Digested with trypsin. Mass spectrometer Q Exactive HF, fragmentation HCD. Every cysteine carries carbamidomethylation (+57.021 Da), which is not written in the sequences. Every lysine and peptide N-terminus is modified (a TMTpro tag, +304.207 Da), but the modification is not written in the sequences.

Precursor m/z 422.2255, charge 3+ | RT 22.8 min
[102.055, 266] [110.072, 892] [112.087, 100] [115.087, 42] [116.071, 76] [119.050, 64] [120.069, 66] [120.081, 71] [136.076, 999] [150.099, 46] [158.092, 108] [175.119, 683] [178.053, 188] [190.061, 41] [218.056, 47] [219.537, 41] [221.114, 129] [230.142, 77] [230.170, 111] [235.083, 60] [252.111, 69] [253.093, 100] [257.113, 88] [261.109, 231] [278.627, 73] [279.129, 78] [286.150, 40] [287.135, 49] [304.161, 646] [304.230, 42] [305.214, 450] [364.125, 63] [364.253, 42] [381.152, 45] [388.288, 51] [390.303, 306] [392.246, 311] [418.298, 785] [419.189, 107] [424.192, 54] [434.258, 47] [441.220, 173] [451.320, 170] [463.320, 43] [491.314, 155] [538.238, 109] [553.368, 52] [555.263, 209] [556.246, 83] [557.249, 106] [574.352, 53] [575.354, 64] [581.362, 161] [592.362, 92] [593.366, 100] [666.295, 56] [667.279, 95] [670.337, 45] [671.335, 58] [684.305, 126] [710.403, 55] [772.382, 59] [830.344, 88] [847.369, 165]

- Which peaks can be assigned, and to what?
    102.055 imm. E
  110.072 imm. H
  112.087 imm. R-NH3
  136.076 imm. Y
  158.092 y(1)-NH3
  175.119 y(1)
  221.114 y(3)^2+
  252.111 int. NH
  286.150 y(2)-H2O
  287.135 y(2)-NH3
  304.161 y(2)
  305.214 cleaved tag
  381.152 int. ENH
  390.303 a(1)
  418.298 b(1)
  424.192 y(6)^2+
  441.220 y(3)
  538.238 y(4)-NH3
  553.368 a(2)
  555.263 y(4)
  581.362 b(2)
  666.295 y(5)-H2O
  667.279 y(5)-NH3
  684.305 y(5)
  710.403 b(3)
  830.344 y(6)-NH3
  847.369 y(6)

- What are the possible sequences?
  * LYENHER, 0.99

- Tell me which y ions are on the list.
  y1, y2, y3, y4, y5 and y6.

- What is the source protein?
  SH3 domain-containing protein (TASH3, F4IL68), residues 884 to 890 (not unique: other genes encoding it, 6).

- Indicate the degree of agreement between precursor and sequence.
  From the calculated m/z, 422.2250, an error of +1.1 ppm follows.

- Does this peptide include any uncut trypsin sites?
  Zero.